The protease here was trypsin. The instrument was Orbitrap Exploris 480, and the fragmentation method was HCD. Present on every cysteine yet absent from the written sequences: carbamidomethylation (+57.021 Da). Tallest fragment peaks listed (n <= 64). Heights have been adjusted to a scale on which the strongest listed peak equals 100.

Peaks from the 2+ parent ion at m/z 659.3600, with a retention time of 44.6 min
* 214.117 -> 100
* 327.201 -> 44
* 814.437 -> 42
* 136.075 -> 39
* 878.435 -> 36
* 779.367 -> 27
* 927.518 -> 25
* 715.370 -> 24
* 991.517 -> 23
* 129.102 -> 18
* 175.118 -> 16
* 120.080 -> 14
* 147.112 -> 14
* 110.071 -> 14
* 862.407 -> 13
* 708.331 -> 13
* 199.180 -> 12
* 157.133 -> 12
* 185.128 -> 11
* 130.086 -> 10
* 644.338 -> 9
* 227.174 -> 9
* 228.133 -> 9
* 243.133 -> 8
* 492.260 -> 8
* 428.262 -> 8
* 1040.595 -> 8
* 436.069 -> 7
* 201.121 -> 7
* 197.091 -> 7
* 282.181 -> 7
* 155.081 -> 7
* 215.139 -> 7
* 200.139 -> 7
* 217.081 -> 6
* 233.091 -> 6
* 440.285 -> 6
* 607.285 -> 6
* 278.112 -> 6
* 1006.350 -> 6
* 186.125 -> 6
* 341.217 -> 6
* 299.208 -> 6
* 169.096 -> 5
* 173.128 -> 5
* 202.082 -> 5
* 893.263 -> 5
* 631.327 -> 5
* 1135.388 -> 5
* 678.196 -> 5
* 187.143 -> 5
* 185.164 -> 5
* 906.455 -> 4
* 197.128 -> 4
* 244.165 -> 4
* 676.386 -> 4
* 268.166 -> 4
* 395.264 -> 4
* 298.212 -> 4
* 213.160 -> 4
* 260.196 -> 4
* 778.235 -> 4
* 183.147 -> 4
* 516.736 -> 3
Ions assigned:
y1 175.118
y4 492.260
y5 607.285
y6 708.331
y7 779.367
y8 878.435
y9 991.517
b2 214.117
b3 327.201
b4 440.285
y4-CH4SO 428.262
y7-CH4SO 715.370
y8-CH4SO 814.437
y9-CH4SO 927.518
b2-NH3 197.091
a2 186.125
a3 299.208
int NII 341.217
Ranking:
1. VNIIVATDVM[Oxidation]AR (firm, 99%)
Formula: C56H100N16O18S
Calculated monoisotopic mass: 1316.7122 Da
Precursor mass error: -5.1 ppm
Explained intensity: 53%
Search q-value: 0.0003
Residues the ladder does not order: V1-N2, V9-A11